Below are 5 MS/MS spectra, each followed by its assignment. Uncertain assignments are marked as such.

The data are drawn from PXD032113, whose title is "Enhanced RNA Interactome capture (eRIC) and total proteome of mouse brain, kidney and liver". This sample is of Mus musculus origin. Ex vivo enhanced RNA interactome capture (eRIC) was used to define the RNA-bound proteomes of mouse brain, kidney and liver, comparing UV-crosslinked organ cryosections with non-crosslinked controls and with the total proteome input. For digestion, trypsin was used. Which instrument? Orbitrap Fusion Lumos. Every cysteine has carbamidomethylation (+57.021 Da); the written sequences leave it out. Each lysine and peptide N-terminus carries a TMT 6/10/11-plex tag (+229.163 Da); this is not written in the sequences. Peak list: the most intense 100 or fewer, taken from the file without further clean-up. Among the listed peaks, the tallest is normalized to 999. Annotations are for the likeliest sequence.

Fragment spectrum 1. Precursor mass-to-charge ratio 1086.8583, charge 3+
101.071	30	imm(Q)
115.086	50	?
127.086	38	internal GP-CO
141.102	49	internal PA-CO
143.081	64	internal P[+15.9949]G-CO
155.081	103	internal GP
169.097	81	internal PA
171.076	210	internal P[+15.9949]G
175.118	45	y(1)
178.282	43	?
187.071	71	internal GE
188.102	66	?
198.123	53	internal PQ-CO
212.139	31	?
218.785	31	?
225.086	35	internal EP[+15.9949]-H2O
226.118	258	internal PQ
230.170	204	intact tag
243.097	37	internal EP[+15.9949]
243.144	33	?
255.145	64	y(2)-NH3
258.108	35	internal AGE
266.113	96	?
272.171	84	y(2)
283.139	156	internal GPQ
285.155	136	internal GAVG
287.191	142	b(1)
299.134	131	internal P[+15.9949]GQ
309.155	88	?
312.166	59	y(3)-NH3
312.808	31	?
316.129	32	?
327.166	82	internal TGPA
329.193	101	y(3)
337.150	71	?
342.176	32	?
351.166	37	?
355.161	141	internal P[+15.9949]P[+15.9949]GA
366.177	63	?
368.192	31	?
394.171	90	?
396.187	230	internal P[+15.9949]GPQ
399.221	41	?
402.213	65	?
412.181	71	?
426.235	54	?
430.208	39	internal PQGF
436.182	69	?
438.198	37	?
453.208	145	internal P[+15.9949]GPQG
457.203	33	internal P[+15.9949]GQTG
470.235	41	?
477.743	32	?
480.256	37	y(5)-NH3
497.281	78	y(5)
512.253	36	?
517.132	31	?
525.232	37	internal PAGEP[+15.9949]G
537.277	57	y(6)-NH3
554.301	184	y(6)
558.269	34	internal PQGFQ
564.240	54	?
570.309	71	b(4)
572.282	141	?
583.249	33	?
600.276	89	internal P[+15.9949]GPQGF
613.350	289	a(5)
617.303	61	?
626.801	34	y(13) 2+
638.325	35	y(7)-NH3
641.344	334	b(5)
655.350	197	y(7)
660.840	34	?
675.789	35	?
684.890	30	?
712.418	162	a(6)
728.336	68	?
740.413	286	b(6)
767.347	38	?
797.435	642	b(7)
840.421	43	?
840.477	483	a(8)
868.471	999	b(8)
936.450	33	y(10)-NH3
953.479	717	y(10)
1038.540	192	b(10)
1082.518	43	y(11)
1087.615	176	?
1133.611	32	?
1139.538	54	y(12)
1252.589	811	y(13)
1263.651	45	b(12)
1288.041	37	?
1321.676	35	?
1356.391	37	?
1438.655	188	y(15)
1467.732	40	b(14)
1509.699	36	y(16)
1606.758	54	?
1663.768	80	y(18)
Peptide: GP[+15.9949]P[+15.9949]GAVGAP[+15.9949]GPQGFQGPAGEP[+15.9949]GEP[+15.9949]GQTGPAGPR
Posterior probability: 75%

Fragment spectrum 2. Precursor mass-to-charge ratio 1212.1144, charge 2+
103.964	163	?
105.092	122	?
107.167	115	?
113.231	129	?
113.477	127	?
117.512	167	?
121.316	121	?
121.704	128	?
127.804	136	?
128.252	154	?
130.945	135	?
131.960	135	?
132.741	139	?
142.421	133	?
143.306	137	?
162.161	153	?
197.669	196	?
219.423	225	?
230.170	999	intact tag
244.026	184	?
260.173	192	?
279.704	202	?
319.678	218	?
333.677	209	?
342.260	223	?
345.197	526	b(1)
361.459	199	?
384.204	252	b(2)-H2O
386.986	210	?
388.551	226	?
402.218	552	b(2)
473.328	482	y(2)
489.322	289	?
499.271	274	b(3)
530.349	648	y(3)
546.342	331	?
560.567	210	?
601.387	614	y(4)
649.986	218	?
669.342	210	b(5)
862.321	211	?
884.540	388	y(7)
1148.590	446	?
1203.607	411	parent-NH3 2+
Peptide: DGPP[+15.9949]GP[+15.9949]AGNSGSP[+15.9949]GNP[+15.9949]GIAGPK
Posterior probability: 40%

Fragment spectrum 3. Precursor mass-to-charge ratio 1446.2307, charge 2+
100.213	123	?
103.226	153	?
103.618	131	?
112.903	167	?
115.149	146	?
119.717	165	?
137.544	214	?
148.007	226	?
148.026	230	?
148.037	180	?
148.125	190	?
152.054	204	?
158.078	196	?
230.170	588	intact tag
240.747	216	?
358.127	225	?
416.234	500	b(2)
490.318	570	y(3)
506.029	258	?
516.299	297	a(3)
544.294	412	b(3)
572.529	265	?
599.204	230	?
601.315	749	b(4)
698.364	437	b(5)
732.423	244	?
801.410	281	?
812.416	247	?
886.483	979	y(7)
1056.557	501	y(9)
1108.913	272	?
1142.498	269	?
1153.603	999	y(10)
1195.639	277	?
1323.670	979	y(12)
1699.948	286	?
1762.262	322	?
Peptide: GEQGPP[+15.9949]GPTGFQGLP[+15.9949]GPP[+15.9949]GPP[+15.9949]GEGGK
Posterior probability: 35%

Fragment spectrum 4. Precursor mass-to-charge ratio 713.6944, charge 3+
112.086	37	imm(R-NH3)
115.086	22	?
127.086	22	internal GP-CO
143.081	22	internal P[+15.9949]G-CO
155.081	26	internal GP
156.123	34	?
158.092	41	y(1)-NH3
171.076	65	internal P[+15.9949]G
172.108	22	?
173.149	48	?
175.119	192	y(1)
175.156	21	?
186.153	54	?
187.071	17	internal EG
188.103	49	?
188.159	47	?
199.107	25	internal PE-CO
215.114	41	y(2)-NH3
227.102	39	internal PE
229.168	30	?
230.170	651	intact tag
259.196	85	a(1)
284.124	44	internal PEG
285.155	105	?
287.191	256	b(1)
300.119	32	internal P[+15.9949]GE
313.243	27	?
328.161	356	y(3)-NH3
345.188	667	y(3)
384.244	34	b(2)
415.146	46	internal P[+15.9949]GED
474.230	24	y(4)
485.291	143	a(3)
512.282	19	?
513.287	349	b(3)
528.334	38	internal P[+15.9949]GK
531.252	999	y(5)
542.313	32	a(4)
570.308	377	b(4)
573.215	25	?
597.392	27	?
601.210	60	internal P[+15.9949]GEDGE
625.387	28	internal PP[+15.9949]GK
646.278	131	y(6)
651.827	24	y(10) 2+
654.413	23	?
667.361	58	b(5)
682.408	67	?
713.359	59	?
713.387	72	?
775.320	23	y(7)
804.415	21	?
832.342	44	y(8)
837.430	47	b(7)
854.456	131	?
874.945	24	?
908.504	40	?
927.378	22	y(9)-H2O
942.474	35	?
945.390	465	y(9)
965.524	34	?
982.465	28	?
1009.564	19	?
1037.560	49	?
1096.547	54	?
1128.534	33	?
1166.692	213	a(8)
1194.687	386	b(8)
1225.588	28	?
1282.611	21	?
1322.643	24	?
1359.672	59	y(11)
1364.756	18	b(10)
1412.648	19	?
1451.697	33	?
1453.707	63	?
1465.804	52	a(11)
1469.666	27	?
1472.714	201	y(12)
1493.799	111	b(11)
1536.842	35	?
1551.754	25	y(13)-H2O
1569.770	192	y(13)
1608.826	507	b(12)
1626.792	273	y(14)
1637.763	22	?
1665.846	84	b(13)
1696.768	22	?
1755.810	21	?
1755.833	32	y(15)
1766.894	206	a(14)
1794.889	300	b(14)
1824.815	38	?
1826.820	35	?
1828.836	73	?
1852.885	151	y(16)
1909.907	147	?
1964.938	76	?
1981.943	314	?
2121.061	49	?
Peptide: GPEGPP[+15.9949]GKP[+15.9949]GEDGEP[+15.9949]GR
Posterior probability: 75%

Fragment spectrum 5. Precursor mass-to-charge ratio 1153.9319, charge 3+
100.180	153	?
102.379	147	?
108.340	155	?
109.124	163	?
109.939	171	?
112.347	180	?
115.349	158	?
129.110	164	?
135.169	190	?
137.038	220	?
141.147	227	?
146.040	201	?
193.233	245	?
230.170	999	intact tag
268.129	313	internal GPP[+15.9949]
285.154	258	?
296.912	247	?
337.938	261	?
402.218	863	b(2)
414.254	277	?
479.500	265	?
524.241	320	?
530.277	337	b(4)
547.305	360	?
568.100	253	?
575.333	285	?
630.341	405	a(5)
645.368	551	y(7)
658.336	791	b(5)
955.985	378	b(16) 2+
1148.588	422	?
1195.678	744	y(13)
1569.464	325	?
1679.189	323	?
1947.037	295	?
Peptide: GDAGQP[+15.9949]GEKGP[+15.9949]P[+15.9949]GAQGPP[+15.9949]GSP[+15.9949]GPLGIAGLTGAR
Posterior probability: 35%